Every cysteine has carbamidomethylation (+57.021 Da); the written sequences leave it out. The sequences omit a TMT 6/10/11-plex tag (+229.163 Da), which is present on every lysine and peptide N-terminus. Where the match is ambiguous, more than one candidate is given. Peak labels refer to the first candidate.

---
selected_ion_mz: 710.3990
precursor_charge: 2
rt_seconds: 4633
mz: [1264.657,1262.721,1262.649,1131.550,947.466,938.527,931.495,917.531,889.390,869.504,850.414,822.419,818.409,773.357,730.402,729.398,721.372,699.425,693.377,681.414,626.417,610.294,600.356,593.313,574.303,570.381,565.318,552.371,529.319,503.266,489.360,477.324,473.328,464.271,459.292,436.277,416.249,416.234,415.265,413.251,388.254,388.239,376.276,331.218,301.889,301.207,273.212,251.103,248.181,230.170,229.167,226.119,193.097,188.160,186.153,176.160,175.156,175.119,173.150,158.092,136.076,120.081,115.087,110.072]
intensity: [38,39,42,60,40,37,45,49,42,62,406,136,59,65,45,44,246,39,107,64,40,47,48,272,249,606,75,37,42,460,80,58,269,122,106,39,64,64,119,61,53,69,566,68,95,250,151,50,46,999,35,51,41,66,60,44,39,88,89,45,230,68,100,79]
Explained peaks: y1 376.276 | y2 473.328 | y3 570.381 | y4 699.425 | y6 917.531 | b1 301.207 | b2 388.239 | b3 503.266 | b4 574.303 | b5 721.372 | b6 850.414 | b7 947.466 | y3-H2O 552.371 | y4-H2O 681.414 | a1 273.212 | a5 693.377 | a6 822.419 | imm(F) 120.081 | intact tag 230.170
Best hit: ASDAFEPPK
Confidence in the match: very strong
Mods: only the fixed ones | Molecular formula: C59[13C]8H104N12[15N]2O19 | Calculated monoisotopic mass: 1418.7811 Da | Precursor mass error: +1.6 ppm | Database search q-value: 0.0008 | Species: Mus musculus | Measured neutral mass: 1418.783 Da

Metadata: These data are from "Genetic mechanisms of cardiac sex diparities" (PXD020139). Taxonomy: Mus musculus. Recorded for this sample: material: heart; mixed conditions: sexes and strains or genotypes in one TMT set; fraction: 3. Proteins were proteolysed with trypsin. Instrument used: Q Exactive HF. Fragmentation used: HCD.